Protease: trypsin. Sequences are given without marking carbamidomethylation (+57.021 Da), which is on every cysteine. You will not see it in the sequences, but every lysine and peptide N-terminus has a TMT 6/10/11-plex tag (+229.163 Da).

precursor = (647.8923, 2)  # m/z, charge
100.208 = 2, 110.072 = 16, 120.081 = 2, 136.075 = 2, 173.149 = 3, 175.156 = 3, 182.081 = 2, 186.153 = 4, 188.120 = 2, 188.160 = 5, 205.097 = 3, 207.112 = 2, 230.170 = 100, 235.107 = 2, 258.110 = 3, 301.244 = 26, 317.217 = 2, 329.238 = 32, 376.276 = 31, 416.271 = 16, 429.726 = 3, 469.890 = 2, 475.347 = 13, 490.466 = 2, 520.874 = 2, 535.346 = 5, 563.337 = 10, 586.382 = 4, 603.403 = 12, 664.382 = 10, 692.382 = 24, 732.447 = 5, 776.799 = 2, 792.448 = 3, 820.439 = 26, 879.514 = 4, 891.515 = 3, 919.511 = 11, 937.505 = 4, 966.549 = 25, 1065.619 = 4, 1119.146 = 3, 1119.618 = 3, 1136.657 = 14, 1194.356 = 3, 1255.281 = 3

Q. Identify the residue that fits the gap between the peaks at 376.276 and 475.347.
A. It works out to 99.071, which fits valine (V) (residue mass 99.068).

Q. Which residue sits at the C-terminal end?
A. Lysine, i.e. K.

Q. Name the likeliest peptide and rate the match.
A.
1. VSFEQVK (near certain)

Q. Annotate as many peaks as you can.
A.
ion	m/z
immonium F	120.081
int. SF-CO	207.112
intact tag	230.170
int. SF	235.107
int. EQ	258.110
a1	301.244
b1	329.238
y1	376.276
b2	416.271
y2	475.347
a3	535.346
b3	563.337
y3-NH3	586.382
y3	603.403
b4	692.382
y4	732.447
a5	792.448
b5	820.439
y5	879.514
a6	891.515
b6	919.511
y6	966.549